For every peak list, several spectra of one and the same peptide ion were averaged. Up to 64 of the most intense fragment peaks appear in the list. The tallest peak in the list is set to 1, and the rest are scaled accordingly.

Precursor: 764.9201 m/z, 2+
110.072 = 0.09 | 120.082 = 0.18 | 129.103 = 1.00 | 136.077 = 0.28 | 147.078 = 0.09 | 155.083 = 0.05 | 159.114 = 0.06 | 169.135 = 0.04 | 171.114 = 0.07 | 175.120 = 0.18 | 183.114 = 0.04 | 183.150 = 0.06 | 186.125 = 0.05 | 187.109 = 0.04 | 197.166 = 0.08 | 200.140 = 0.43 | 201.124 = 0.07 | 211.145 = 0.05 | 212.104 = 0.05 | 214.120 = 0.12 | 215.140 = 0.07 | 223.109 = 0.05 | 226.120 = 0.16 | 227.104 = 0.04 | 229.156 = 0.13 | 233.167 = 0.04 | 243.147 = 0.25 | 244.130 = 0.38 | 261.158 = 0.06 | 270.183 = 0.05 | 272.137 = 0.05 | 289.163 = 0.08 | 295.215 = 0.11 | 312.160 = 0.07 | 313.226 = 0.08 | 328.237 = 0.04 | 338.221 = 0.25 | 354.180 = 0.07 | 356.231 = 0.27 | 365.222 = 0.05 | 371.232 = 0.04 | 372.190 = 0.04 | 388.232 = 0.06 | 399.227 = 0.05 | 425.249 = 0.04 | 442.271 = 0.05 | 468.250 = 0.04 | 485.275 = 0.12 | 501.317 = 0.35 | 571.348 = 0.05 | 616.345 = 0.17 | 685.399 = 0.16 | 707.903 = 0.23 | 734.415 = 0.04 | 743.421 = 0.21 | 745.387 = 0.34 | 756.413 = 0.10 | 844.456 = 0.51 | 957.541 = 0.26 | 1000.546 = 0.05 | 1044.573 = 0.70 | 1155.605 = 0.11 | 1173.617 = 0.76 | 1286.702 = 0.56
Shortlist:
#1 (carb)-AKLESLVEDLVNR | high, 98%
Mods: carbamylation on the N-terminus; Molecular formula: C65H113N19O23; Bonds covered: 12 of 12; Organism: Escherichia coli; Residues whose order the peaks leave open: none
Explained peaks: y1 (175.120); int. SL-18 (183.114); int. VN-28 (186.125); int. SL (201.124); int. VN (214.120); b2-17 (226.120); b2 (243.147); y2-17 (272.137); y2 (289.163); a3 (328.237); b3-18 (338.221); b3 (356.231); int. KLE (371.232); y3 (388.232); b4-17 (468.250); b4 (485.275); y4 (501.317); y5 (616.345); y12^2 (707.903); y6 (745.387); precursor-17^2 (756.413); y7 (844.456); y8 (957.541); y9 (1044.573); y10-18 (1155.605); y10 (1173.617); y11 (1286.702)

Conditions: In terms of species, the sample is from Escherichia coli. The peptide ions were fragmented by HCD.